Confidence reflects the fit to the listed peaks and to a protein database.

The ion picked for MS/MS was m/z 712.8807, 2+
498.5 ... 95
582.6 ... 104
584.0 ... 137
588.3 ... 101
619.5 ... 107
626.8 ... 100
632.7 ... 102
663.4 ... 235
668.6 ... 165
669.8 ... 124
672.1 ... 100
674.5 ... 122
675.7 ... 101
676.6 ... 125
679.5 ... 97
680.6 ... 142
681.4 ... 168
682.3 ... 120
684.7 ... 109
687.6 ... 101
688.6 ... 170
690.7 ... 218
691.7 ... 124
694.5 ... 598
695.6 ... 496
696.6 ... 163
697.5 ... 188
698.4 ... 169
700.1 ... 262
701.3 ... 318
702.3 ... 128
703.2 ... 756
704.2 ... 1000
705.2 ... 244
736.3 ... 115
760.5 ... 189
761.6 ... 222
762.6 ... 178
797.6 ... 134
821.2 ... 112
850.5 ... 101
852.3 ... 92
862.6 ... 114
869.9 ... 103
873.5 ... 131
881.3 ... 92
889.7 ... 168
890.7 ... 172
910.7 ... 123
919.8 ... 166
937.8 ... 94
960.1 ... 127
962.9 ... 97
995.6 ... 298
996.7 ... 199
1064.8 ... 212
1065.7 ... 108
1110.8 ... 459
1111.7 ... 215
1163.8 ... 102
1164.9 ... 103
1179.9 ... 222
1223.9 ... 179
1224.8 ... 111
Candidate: WQSLIEAHVDVK, 99%
Elemental formula: C65H101N17O19; Calculated monoisotopic mass: 1423.7460 Da; Precursor mass error: +0.6 ppm; Intensity explained: 23%; Backbone bonds with an ion: 6 of 11; Order taken from the database: W1-Q2, S3-L4, A7-V9, V11-K12
Assignments:
498.5  b4-NH3
668.6  y6
704.2  precursor-H2O++
797.6  y7
910.7  y8
1064.8  b9
1065.7  b9 M+1
1110.8  y10
1111.7  y10 M+1
1179.9  b10

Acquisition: Species: Selaginella moellendorffii. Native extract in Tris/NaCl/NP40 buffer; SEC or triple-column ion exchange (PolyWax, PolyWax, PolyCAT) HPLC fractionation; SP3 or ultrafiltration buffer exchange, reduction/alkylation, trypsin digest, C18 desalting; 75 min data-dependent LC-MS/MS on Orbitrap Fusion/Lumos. The sample: run type: fraction series; material: green tissue; extract: native protein extract, size exclusion chromatography; fraction: SEC fraction 06. enzyme=trypsin. MS/MS acquired on Orbitrap Fusion Lumos. Low-resolution MS/MS; allow 0.5 m/z on fragment masses.